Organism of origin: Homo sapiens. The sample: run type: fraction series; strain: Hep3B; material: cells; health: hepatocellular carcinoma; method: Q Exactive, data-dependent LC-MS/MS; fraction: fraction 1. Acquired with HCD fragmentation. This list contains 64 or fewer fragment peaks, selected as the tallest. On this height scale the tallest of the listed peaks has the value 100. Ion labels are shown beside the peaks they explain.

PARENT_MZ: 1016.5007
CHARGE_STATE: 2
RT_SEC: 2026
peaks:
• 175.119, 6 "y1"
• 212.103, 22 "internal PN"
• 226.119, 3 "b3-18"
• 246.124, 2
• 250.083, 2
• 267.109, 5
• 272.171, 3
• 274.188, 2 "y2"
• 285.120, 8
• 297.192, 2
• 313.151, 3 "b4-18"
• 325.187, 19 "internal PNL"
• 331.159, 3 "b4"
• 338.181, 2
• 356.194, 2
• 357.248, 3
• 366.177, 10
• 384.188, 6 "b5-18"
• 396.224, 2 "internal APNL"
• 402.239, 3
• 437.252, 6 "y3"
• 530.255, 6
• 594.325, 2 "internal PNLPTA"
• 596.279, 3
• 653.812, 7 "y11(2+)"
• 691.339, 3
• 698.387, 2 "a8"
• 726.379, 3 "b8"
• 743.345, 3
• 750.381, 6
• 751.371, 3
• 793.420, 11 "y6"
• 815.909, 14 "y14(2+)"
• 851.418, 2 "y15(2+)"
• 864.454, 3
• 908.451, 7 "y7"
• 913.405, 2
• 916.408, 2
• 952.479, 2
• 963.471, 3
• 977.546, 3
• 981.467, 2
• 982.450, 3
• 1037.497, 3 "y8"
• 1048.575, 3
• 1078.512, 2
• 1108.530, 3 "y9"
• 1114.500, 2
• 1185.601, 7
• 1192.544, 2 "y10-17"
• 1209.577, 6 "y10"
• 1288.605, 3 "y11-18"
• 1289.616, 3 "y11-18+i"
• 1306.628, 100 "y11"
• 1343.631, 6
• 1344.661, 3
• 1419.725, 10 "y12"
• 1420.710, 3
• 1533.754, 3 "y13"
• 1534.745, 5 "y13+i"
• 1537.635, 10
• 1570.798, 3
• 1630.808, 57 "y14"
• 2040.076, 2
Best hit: GSVSAPNLPTAEDNLEYVR (prob. 99%)
Modifications: none; Elemental formula: C87H138N24O32; Calculated monoisotopic mass: 2030.9909 Da; Mass error: -2.0 ppm; Bond coverage: 13 of 18; Neutral mass: 2030.987 Da; Order not shown by the fragments: G1-S4, N14-E16